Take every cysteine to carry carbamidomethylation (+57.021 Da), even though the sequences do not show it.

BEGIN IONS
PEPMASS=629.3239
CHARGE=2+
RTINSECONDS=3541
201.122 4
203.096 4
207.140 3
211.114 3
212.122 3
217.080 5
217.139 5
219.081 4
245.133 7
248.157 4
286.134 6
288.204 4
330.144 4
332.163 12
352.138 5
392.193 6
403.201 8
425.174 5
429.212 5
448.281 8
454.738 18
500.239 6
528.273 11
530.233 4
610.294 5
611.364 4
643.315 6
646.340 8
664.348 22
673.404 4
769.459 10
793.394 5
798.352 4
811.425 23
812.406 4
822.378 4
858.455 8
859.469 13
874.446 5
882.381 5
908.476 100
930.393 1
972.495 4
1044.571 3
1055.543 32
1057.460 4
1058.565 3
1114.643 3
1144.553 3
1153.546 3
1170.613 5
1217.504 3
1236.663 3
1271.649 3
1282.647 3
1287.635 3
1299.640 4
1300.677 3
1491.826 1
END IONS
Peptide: TTFPFSESLTK (confidence 99%)
Mods: none
Molecular formula: C58H88N12O19
Precursor error: +3.5 ppm
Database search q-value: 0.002
Observed mass: 1256.633 Da
Assignments: 201.122 (int. SL) | 217.080 (int. SE) | 248.157 (y2) | 332.163 (b3-18) | 429.212 (b4-18) | 448.281 (y4) | 454.738 (y8^2+) | 528.273 (y9^2+) | 646.340 (y6-18) | 664.348 (y6) | 793.394 (y7-18) | 811.425 (y7) | 908.476 (y8) | 1055.543 (y9)

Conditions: The origin of the sample is Oncorhynchus mykiss. Experimental condition: material: posterior intestinal mucosa; treatment: Yersinia ruckeri biotype 2 (A7959-11) bath exposure; time: 3 days post exposure; extract: FASP tryptic digest. Protease: trypsin. The mass spectrometer was TripleTOF 5600.